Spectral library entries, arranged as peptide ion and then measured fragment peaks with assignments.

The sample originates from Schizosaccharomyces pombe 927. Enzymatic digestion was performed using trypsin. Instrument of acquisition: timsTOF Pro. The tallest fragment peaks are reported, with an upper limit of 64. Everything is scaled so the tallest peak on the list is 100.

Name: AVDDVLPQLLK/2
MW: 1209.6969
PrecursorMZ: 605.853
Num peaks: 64
215.1350 5
226.1194 5 internal PQ
301.1904 6
311.2090 5
312.6295 4
315.1142 10
323.1965 5
330.1290 17 internal VDD
330.1551 7
338.2183 5
339.2079 53
374.2805 11
388.1731 5
401.1658 18 b4
401.1787 6
411.1165 5
413.2404 4
424.2916 6
436.2625 9
437.1554 4
439.1842 7
444.2135 4
446.1476 5
452.1900 5
452.2917 18
454.2165 4
455.2482 5
470.2985 5
471.3040 9
472.2355 11
484.5453 5
498.2681 5
500.2987 9
516.3324 5
525.2944 4
545.2161 5
554.2652 4
559.3490 12
563.3515 5
565.3691 8
567.3110 11
574.2720 6
575.8202 7
581.3702 7 y5-NH3
597.8132 5
598.3918 100 y5
599.3582 5
599.4236 5
672.4238 9
711.4741 33 y6
711.4972 13
713.4821 12
732.4124 7
733.2543 5
771.4988 21
781.4030 22
810.5385 26 y7
838.4290 5 b8
902.5458 8
925.5797 28
999.5910 10
1023.5872 6
1040.6050 92 y9
1796.8907 9
Probability: 99%

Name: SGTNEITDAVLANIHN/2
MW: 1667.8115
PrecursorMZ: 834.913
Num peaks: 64
270.1185 12 y2
311.1370 7
328.1744 7
360.1490 9 b4
369.2155 8
398.2379 7 internal VLAN
444.1629 6
454.1588 17
458.2245 6 internal TNEI
461.2026 23 a5
471.1797 33 b5-H2O
472.1706 35 b5-NH3
480.2344 7
481.2424 14
489.1941 36 b5
489.2105 10
495.2631 7
497.2469 20 y4
525.7733 7 y10-NH3^2
528.2695 12
531.2131 6
549.3128 9
551.2653 6 y5-NH3
556.2648 8
557.2495 28
567.2426 12
568.2831 68 y5
574.2845 11 a6
585.2474 28 b6-NH3
585.2778 9
586.2339 6
602.2802 35 b6
681.3667 71 y6
681.3917 9
683.8143 6
685.3112 6 b7-H2O
686.2961 6 b7-NH3
686.3259 9
697.3385 7
713.3837 19
774.3879 6
780.4407 39 y7
791.3717 9
798.4382 12
803.3461 6
851.4770 29 y8
856.4633 6
871.3792 22 b9-H2O
887.4373 9
889.3932 20 b9
966.5007 26 y9
968.5040 25
996.5746 9
1049.5361 6 y10-H2O
1067.5486 100 y10
1101.5376 9 b11
1149.5712 17
1180.6407 11 y11
1405.6503 23
1518.7289 7 b15-H2O
1526.7555 9
1633.7844 7
1669.8239 13
1775.8578 7
Probability: 99%

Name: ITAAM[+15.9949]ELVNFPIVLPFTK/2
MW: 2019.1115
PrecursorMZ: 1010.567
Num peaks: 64
269.1674 8
348.1183 9 internal AM[+15.9949]E
361.1833 9 internal VNF
397.2470 11
419.1690 10
432.2494 11
438.2695 10
450.1713 8
452.2902 8
478.2589 9
492.2634 20
492.2825 100 y4
502.1986 19
504.2459 18 b5
506.2529 17
532.2476 9
533.2374 9
564.2877 8
568.8155 11
571.3274 12
581.2760 8
587.2523 9
605.2976 18 a6
605.3641 67 y5
618.3343 10
626.3047 8
631.3112 10
633.2874 29 b6
654.3621 8
655.3750 9
684.3854 10
704.4267 9 y6
705.4323 15
707.4493 8
718.3796 33 a7
732.3613 11
733.3819 9
742.8303 11
745.3632 19
746.3722 39 b7
781.4443 18 b8-CH4SO
845.4463 36 b8
847.4496 20
856.3811 8
914.5690 39 y8
915.5759 42 y8 iso1
969.3192 9
993.2726 10
993.6192 8
998.8102 8
1003.5717 9
1006.6145 10
1061.6349 14 y9
1083.4930 12
1093.4796 19
1138.3475 13
1175.6738 18 y10
1176.6798 19 y10 iso1
1190.9489 9
1274.7513 8 y11
1388.8400 11
1956.1368 25
2002.1108 27
2020.1260 75
Probability: 99%

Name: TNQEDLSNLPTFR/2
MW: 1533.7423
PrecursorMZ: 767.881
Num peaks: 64
284.1626 5
310.1044 5
310.1132 5
327.1248 8 b3-NH3
340.1495 8
344.1519 12 b3
366.1106 5
373.1351 15 internal QED
448.2969 5
456.1703 5 b4-NH3
473.1955 9 b4
476.2653 8
503.2668 7 y4-NH3
520.2881 100 y4
537.3132 5
554.1764 4
556.2253 10
570.2098 7 b5-H2O
571.1971 12 b5-NH3
572.7850 11
578.2771 8
585.2252 4
588.2307 17 b5
601.2660 4
611.3207 4
612.2270 6
616.3500 4 y5-NH3
633.3715 33 y5
642.3090 6
643.8082 9
652.8393 6
660.3311 7 y11^2
661.3329 8
667.3224 4
673.3143 6
684.2789 10 b6-NH3
691.3355 4
734.3512 5
734.4236 7
736.3764 6
747.4205 20 y6
749.3945 5
753.2916 5
759.3737 6 p-NH3^2
769.8846 6
771.3184 8 b7-NH3
800.4073 5
818.4226 7
834.4504 70 y7
936.4936 4
947.5286 5 y8
948.5358 10
951.5205 11
1062.5553 36 y9
1063.5361 5
1107.4861 6
1301.6499 19 y11-H2O
1301.6981 7
1432.7128 17
1490.6624 6
1518.7264 14
1534.7538 18 p
1535.6719 13
2132.0615 4
Probability: 99%

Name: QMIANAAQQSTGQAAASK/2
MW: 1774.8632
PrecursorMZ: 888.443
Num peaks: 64
260.1042 10 b2
306.1855 9
356.1712 7
370.2068 9 internal IANA
373.1876 21 b3
376.2161 14 y4
378.2175 8
385.1874 4
387.1958 10
427.1999 10 b4-NH3
444.2307 14 b4
445.1926 5
499.1939 9
513.2483 9
540.2654 11 b5-H2O
541.2454 33 b5-NH3
543.2363 6
558.2758 24 b5
560.2612 5
564.2728 5
575.3094 5 y6
579.2554 5
584.2829 14
595.2504 5
601.3095 4
611.2977 9 b6-H2O
612.2781 41 b6-NH3
615.2996 8 y7-NH3
615.3245 5
620.7584 5
629.3120 5 b6
630.3130 5
632.3387 16 y7
683.3068 8 b7-NH3
683.3382 12
684.2950 5
685.3239 5
700.3452 11 b7
701.3006 5
701.3214 7
719.8409 5
733.3851 18 y8
758.8917 7 y16^2
794.3661 10
811.3785 8 b8-NH3
820.3884 8
820.4142 42 y9
839.4459 6
871.4218 10
931.4555 15 y10-NH3
940.4317 5
948.4763 52 y10
957.4390 5
957.4739 5
1065.5433 6
1072.4679 5
1076.5328 29 y11
1147.5752 39 y12
1218.6208 6 y13
1332.6727 6 y14
1333.6396 6
1403.7029 12 y15
1757.8562 100
1775.8656 57 p
Probability: 99%

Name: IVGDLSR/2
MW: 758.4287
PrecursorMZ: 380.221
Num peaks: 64
120.2774 2
227.0790 2
245.1226 4 y2-NH3
262.1494 5 y2
270.1184 2
272.1252 1 internal VGD
286.1414 1 internal GDL
313.2408 2
315.2030 2
328.1578 2
341.1568 2
345.2246 4
355.1634 1
357.2176 3 y3-H2O
358.2097 4 y3-NH3
358.2297 2
359.2083 4
373.1726 2 internal GDLS
375.2352 35 y3
384.2618 2
385.2057 3 b4
385.2201 2
393.2202 2
398.2432 1
407.2254 1
409.2045 1
411.2343 2
446.2727 3
472.2329 2
473.2600 2
475.4119 2
481.2591 1
482.2712 2
490.2647 5 y4
492.6388 1
496.3169 1
499.2940 5
505.2772 2
511.2686 1
512.2251 1
512.2429 1
517.3075 3
528.3229 2
529.2723 9 y5-H2O
530.2561 6 y5-NH3
533.3099 1
545.3408 1
547.2825 100 y5
556.2529 1
558.3517 1
574.3292 4
586.3809 1
599.2579 2
628.3427 1 y6-H2O
629.3318 4 y6-NH3
645.3658 2
646.3511 71 y6
646.4781 1
647.3806 2
660.3531 2
671.3556 1
718.3582 1
804.4090 2
809.4016 2
Probability: 99%